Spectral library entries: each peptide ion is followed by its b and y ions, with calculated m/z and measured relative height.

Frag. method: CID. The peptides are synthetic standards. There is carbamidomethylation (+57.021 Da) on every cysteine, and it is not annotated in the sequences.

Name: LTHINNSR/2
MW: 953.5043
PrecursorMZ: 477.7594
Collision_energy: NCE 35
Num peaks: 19
175.119 2 y1
215.139 2 b2
233.145 1 b4^2
262.151 3 y2
290.166 3 b5^2
302.164 1 y5^2
347.188 1 b6^2
352.198 11 b3
370.694 100 y6^2
376.194 2 y3
421.217 14 y7^2
465.282 7 b4
490.237 18 y4
579.325 1 b5
603.321 22 y5
693.368 2 b6
740.380 8 y6
780.400 1 b7
841.427 1 y7

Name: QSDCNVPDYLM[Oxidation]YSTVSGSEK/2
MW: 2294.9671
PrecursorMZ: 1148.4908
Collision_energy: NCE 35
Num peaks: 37
331.125 1 b3
363.187 1 y3
420.209 1 y4
491.155 1 b4
507.241 8 y5
605.198 1 b5
606.309 2 y6
609.290 1 y11^2
704.267 8 b6
707.357 3 y7
794.389 8 y8
796.861 3 y14^2
801.320 1 b7
846.395 2 y15^2
903.417 1 y16^2
916.346 2 b8
957.452 7 y9
983.432 2 y17^2
1040.946 1 y18^2
1079.410 2 b9
1084.462 2 y19^2
1104.488 10 y10
1192.494 2 b10
1217.572 7 y11
1339.529 2 b11
1380.635 7 y12
1495.662 2 y13
1502.593 2 b12
1589.625 1 b13
1592.715 100 y14
1690.672 1 b14
1691.783 4 y15
1789.741 3 b15
1805.826 1 y16
1876.773 1 b16
1933.794 1 b17
1965.857 1 y17

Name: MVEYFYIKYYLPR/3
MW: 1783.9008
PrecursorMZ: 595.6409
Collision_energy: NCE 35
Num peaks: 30
175.119 1 y1
193.132 1 y3^2
231.116 10 b2
272.172 1 y2
356.195 1 y5^2
360.159 3 b3
385.256 3 y3
420.242 2 y6^2
476.784 3 y7^2
523.222 3 b4
537.770 2 b8^2
548.319 4 y4
558.316 7 y8^2
619.302 1 b9^2
631.850 6 y9^2
670.291 1 b5
711.382 7 y5
713.382 15 y10^2
757.375 2 b11^2
777.903 100 y11^2
805.902 1 b12^2
827.437 44 y12^2
833.354 1 b6
839.477 1 y6
946.438 3 b7
952.561 1 y7
1074.533 1 b8
1115.625 1 y8
1237.596 1 b9
1400.660 1 b10

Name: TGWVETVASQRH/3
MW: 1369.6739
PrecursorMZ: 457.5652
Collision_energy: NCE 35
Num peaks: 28
156.077 4 y1
159.076 12 b2
220.622 1 y3^2
264.138 1 y4^2
299.656 4 y5^2
312.178 2 y2
345.156 12 b3
349.191 2 y6^2
399.714 15 y7^2
440.236 5 y3
444.224 3 b4
464.236 3 y8^2
513.770 45 y9^2
527.268 5 y4
573.267 1 b5
598.306 8 y5
606.810 100 y10^2
608.309 10 b11^2
635.320 13 y11^2
674.314 1 b6
697.374 1 y6
773.383 1 b7
798.422 1 y7
844.420 1 b8
927.464 1 y8
931.452 1 b9
1026.533 1 y9
1059.510 1 b10

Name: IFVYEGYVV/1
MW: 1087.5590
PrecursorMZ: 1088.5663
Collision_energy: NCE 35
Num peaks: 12
360.228 1 b3
380.218 1 y3
437.239 1 y4
523.292 2 b4
566.282 3 y5
652.334 6 b5
709.356 9 b6
729.345 7 y6
828.414 2 y7
872.419 59 b7
971.487 100 b8
975.482 1 y8

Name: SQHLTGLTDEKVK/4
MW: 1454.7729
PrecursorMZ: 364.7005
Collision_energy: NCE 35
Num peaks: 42
125.430 1 y3^3
147.113 8 y1
168.444 1 y4^3
177.082 1 b3^2
187.642 3 y3^2
216.098 5 b2
233.624 4 b4^2
240.469 4 y6^3
246.181 5 y2
252.163 100 y4^2
278.164 2 y7^3
284.148 14 b5^2
297.171 2 y8^3
309.676 4 y5^2
330.854 6 y9^3
353.157 12 b3
368.548 2 y10^3
369.201 7 b7^2
374.276 4 y3
414.235 25 y11^3
416.742 7 y7^2
419.725 5 b8^2
437.230 6 b12^3
445.253 83 y8^2
456.921 6 y12^3
466.241 4 b4
477.238 35 b9^2
495.777 19 y9^2
503.319 7 y4
541.759 1 b10^2
552.319 2 y10^2
567.289 4 b5
605.807 1 b11^2
618.346 4 y5
624.310 1 b6
655.341 1 b12^2
719.393 6 y6
737.394 7 b7
832.477 1 y7
838.442 1 b8
889.499 1 y8
1082.511 1 b10

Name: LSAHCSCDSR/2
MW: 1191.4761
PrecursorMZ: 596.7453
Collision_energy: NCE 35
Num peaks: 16
262.151 76 y2
377.178 5 y3
409.219 10 b4
461.169 40 y7^2
496.687 35 y8^2
537.209 12 y4
540.203 37 y9^2
569.250 25 b5
624.241 28 y5
656.282 1 b6
784.271 69 y6
921.330 21 y7
931.340 100 b8
992.367 8 y8
1018.372 3 b9
1079.399 4 y9

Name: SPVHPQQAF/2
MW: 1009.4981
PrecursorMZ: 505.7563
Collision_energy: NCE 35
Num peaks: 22
166.086 16 y1
185.092 1 b2
211.113 1 b4^2
237.123 11 y2
284.160 2 b3
323.669 1 b6^2
364.180 1 y6^2
365.182 4 y3
387.698 7 b7^2
413.714 1 y7^2
421.219 12 b4
423.217 100 b8^2
462.240 1 y8^2
493.241 1 y4
518.272 1 b5
590.293 12 y5
646.331 9 b6
727.352 4 y6
774.389 23 b7
826.421 1 y7
845.426 37 b8
923.473 1 y8

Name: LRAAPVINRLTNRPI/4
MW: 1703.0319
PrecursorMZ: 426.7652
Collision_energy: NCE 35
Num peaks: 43
132.102 1 y1
171.118 1 b3^2
193.132 3 y3^2
206.637 2 b4^2
229.155 1 y2
250.153 1 y4^2
255.163 68 b5^2
270.192 1 b2
300.677 1 y5^2
304.698 29 b6^2
328.530 1 y8^3
331.210 2 b9^3
341.230 1 b3
357.219 1 y6^2
361.240 16 b7^2
366.224 39 y9^3
385.256 1 y3
399.247 1 y10^3
402.587 4 b11^3
412.267 26 b4
418.261 2 b8^2
431.598 7 y11^3
435.269 3 y7^2
440.602 1 b12^3
455.277 1 y12^3
492.291 100 y8^2
492.635 100 b13^3
496.312 2 b9^2
499.299 4 y4
509.319 4 b5
530.990 1 y14^3
552.854 2 b10^2
598.367 15 y10^2
600.346 2 y5
603.378 2 b11^2
608.388 29 b6
646.893 6 y11^2
660.399 1 b12^2
682.412 1 y12^2
713.430 1 y6
721.472 1 b7
738.450 1 b13^2
835.515 1 b8

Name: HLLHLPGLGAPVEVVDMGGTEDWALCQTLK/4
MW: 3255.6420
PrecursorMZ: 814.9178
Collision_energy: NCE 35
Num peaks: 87
245.155 1 y4^2
251.150 1 b2
256.822 1 b7^3
260.197 8 y2
294.517 1 b8^3
307.692 3 b5^2
313.524 2 b9^3
325.171 3 y5^2
337.203 1 b10^3
356.219 3 b6^2
361.245 15 y3
364.234 3 b3
369.554 3 b11^3
402.577 3 b12^3
417.231 3 y7^2
441.271 11 b8^2
445.591 3 b13^3
469.782 18 b9^2
478.614 3 b14^3
489.303 25 y4
501.293 4 b4
505.301 59 b10^2
510.271 16 y8^2
511.636 15 b15^3
549.979 8 b16^3
553.827 7 b11^2
603.361 26 b12^2
612.666 29 b18^3
614.377 33 b5
631.673 14 b19^3
632.306 18 y10^2
649.334 100 y5
665.356 16 b20^3
667.883 47 b13^2
708.370 17 b21^3
711.340 15 y12^2
711.430 15 b6
717.417 85 b14^2
739.851 32 y13^2
762.418 78 y6
766.951 41 b15^2
768.452 14 b7
808.739 2 b23^3
824.464 47 b16^2
832.418 37 b24^3
833.455 71 y7
862.885 10 y15^2
870.112 68 b25^3
881.536 12 b8
889.985 19 b17^2
912.419 6 y16^2
918.495 58 b18^2
923.456 50 b26^3
938.557 8 b9
947.006 28 b19^2
961.953 13 y17^2
965.146 7 y27^3
966.142 32 b27^3
997.530 20 b20^2
999.825 75 b28^3
1002.840 12 y28^3
1009.594 42 b10
1019.534 42 y8
1026.474 11 y18^2
1037.519 36 b29^3
1062.051 10 b21^2
1106.647 18 b11
1119.565 74 b22^2
1124.535 23 y20^2
1134.561 26 y9
1188.564 6 y22^2
1205.715 4 b12
1212.604 21 b23^2
1248.123 94 b24^2
1263.604 12 y10
1273.617 2 y24^2
1304.665 25 b25^2
1364.651 4 y11
1384.680 6 b26^2
1421.673 4 y12
1433.826 1 b14
1447.215 2 y27^2
1478.694 5 y13
1503.757 1 y28^2
1532.895 1 b15
1609.735 1 y14
1724.762 1 y15

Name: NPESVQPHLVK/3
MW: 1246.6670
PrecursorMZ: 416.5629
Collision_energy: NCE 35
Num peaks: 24
147.113 3 y1
212.103 8 b2
246.181 1 y2
297.192 18 y5^2
341.146 6 b3
359.265 2 y3
361.221 18 y6^2
410.756 100 y7^2
428.178 1 b4
445.212 2 b8^2
454.272 25 y8^2
496.324 2 y4
501.754 1 b9^2
518.793 24 y9^2
527.246 2 b5
551.288 6 b10^2
567.319 26 y10^2
593.377 23 y5
655.305 1 b6
721.436 2 y6
820.504 1 y7
907.536 1 y8
1002.500 1 b9
1036.579 1 y9

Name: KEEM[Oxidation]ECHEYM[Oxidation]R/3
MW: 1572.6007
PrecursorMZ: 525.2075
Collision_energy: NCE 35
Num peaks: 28
175.119 4 y1
194.097 1 b3^2
243.112 1 y3^2
258.145 3 b2
307.634 1 y4^2
322.154 4 y2
332.136 1 b5^2
376.163 11 y5^2
387.187 5 b3
412.152 2 b6^2
456.179 70 y6^2
480.681 17 b7^2
485.218 24 y3
520.700 6 y7^2
534.223 1 b4
545.202 14 b8^2
594.218 16 y8^2
614.260 23 y4
626.734 15 b9^2
658.739 20 y9^2
663.265 25 b5
700.252 7 b10^2
723.260 100 y10^2
751.319 7 y5
823.296 4 b6
911.350 1 y6
960.355 1 b7
1040.392 1 y7

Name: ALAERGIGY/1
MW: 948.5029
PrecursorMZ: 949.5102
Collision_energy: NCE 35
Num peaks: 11
352.187 1 y3
385.208 16 b4
409.208 1 y4
541.309 79 b5
565.309 100 y5
598.331 15 b6
694.352 46 y6
711.415 14 b7
765.389 13 y7
768.436 40 b8
878.473 6 y8